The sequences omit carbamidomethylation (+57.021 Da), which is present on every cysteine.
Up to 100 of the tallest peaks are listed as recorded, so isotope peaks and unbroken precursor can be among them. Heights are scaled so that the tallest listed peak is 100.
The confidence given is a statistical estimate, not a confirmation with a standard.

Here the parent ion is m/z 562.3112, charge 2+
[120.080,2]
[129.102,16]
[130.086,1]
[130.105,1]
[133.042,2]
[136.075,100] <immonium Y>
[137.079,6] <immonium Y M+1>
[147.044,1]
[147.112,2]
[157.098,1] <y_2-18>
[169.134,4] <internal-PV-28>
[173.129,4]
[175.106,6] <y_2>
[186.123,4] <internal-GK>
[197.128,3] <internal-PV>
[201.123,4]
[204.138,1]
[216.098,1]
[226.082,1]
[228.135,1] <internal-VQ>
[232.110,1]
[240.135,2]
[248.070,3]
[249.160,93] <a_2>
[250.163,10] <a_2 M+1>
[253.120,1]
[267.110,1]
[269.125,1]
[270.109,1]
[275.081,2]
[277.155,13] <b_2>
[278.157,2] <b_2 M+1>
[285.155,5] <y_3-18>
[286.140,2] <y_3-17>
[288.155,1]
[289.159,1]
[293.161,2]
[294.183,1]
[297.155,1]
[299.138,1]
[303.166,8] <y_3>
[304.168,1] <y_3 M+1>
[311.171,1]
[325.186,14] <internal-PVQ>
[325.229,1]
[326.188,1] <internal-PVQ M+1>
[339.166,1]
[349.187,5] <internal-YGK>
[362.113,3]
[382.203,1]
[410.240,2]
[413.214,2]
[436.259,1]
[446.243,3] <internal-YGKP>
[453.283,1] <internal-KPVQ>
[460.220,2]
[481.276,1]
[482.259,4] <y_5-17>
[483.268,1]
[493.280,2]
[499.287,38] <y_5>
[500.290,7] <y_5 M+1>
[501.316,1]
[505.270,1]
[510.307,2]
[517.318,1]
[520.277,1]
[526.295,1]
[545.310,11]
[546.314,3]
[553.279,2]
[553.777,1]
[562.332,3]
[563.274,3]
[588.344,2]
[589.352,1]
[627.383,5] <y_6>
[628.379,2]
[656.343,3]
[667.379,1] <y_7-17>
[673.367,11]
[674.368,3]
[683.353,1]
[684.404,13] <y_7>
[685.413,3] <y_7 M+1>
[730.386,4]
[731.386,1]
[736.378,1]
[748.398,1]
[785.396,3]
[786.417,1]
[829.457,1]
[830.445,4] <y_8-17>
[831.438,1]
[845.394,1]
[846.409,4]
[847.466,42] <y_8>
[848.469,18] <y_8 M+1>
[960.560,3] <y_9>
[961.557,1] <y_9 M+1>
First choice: YIYGKPVQGV 0.99
Molecular formula: C54H82N12O14
Mass error: +0.4 ppm
Bonds covered: 7 of 9
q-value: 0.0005

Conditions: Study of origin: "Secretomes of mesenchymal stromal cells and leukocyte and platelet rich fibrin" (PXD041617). Taxon: Homo sapiens. Sample details: material: L-PRF conditioned medium; extract: conditioned medium, 3 kDa ultrafiltration. The sample was digested using trypsin. The measurements used LTQ Orbitrap Elite as the mass spectrometer and HCD for fragmentation.